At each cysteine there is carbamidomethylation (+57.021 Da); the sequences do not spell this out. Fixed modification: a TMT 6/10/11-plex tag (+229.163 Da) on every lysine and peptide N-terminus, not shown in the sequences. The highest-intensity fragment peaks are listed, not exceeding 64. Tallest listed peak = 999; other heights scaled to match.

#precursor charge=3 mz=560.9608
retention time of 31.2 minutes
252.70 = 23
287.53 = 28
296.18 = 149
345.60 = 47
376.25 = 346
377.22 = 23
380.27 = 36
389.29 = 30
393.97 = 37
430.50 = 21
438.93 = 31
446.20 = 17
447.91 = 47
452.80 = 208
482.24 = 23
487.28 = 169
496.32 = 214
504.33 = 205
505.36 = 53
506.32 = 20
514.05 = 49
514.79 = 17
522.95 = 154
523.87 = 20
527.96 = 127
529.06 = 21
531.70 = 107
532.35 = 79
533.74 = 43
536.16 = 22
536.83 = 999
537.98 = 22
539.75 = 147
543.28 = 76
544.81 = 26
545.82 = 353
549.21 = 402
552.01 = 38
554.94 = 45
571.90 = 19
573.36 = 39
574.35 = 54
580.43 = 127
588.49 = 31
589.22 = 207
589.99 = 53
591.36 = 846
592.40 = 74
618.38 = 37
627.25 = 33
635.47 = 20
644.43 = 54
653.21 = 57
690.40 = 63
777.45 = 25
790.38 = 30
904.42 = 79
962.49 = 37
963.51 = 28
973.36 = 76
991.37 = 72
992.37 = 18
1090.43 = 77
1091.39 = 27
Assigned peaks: 252.70 is y2(2+) | 296.18 is y3(2+) | 376.25 is y1 | 377.22 is y1 iso1 | 389.29 is y5(2+) | 452.80 is b5(2+) | 487.28 is y2-NH3 or b6-H2O(2+) | 496.32 is b6(2+) | 504.33 is y2 | 505.36 is y2 iso1 | 527.96 is y7(2+) | 536.83 is b7-H2O(2+) | 545.82 is b7(2+) | 573.36 is y3-H2O | 574.35 is y3-NH3 | 580.43 is b8-H2O(2+) | 589.22 is b8(2+) | 591.36 is y3 | 592.40 is y3 iso1 | 627.25 is b3 | 690.40 is y4 | 777.45 is y5 | 790.38 is b4 | 904.42 is b5 | 973.36 is b6-H2O | 991.37 is b6 | 992.37 is b6 iso1 | 1090.43 is b7 | 1091.39 is b7 iso1
Interpretation: YSM[+15.9949]YNSVSQK 99%
Elemental formula: C68[13C]8H119N15[15N]2O23S | Calculated mass: 1679.8595 Da | Intensity explained: 71% | Bonds covered: 7 of 9 | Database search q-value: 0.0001 | Protein match: Cap-specific mRNA (nucleoside-2'-O-)-methyltransferase 1 (CMTR1, Q8N1G2) | Precursor neutral mass: 1679.861 Da

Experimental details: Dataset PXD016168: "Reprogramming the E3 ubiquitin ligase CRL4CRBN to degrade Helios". The sample material stems from Homo sapiens. The sample: run type: fraction series; strain: Jurkat; material: cells; health: T-cell acute lymphoblastic leukemia cell line; time: 4 hours; tmt channels: vehicle (DMSO) x3, ALV1 1 µM, ALV2 1 µM; fraction: 6. Digestion was done with trypsin. Instrument = Orbitrap Fusion Lumos; fragmentation = CID. MS2 resolution: low (0.5 m/z tolerance).